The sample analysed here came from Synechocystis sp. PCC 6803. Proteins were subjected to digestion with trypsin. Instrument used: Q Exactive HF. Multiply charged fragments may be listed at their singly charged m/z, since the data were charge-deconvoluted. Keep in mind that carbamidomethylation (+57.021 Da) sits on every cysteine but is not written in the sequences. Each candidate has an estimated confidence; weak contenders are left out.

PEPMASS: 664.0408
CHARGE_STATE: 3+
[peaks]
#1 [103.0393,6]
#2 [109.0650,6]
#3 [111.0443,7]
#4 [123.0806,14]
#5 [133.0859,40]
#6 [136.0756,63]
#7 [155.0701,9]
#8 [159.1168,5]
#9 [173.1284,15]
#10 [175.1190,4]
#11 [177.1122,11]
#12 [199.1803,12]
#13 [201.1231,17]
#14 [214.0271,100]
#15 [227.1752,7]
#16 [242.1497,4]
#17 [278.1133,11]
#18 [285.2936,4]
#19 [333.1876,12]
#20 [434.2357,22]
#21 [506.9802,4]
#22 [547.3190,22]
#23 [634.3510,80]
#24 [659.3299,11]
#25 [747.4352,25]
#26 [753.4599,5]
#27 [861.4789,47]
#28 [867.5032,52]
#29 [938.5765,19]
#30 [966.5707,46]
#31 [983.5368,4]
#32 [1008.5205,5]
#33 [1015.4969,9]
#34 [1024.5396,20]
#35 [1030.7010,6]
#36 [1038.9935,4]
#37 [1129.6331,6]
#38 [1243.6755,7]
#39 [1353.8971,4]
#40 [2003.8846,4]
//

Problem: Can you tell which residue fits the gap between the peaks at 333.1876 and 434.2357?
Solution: The spacing of 101.0481 matches threonine (T), whose residue mass is 101.0477.

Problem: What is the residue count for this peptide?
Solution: 18 residues long.

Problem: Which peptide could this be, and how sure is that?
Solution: ILVRPSSNVYNLSLTASR
Conf.: 99%
Could also be: nothing close

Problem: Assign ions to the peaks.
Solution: 136.0756: immonium Y | 173.1284: LS-CO internal | 175.1190: y1 | 199.1803: a2 | 201.1231: LS internal | 227.1752: b2 | 278.1133: YN internal | 333.1876: y3 | 434.2357: y4 | 547.3190: y5 | 634.3510: y6 | 747.4352: y7 | 753.4599: b7 | 861.4789: y8 | 867.5032: b8 | 938.5765: a9 | 966.5707: b9 | 1024.5396: y9 | 1129.6331: b10 | 1243.6755: b11

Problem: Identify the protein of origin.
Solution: Iron uptake protein A2 (futA2, Q55835), residues 160 to 177.

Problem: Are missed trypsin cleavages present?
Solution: No missed cleavages.